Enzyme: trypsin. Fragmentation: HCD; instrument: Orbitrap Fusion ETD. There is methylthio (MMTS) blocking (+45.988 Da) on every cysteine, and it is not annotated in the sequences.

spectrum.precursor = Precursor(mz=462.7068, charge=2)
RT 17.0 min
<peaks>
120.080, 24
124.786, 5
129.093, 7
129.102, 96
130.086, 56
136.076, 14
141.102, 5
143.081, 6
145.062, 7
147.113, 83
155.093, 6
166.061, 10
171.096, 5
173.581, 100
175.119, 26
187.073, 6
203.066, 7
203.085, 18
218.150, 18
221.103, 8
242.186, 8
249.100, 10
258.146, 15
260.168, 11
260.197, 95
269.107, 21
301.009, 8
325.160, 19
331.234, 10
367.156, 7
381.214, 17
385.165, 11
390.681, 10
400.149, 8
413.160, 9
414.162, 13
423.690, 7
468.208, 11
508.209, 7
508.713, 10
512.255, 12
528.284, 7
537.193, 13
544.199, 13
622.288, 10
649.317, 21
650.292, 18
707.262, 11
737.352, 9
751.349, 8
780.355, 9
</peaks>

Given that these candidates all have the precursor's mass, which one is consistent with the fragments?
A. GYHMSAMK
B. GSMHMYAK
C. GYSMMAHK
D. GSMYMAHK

Option B. Tally of matched b and y ions: 1 for A, 12 for B, 1 for C and 6 for D.

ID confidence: 0.99
Marked peaks: 147.113 y1+; 218.150 y2+; 381.214 y3+; 512.255 y4+; 649.317 y5+; 325.160 y5++; 780.355 y6+; 390.681 y6++; 145.062 b2+; 413.160 b4+; 544.199 b5+; 707.262 b6+; 129.102 y1-H2O+; 130.086 y1-NH3+; 385.165 a4+; 400.149 int MHM; 136.076 imm Y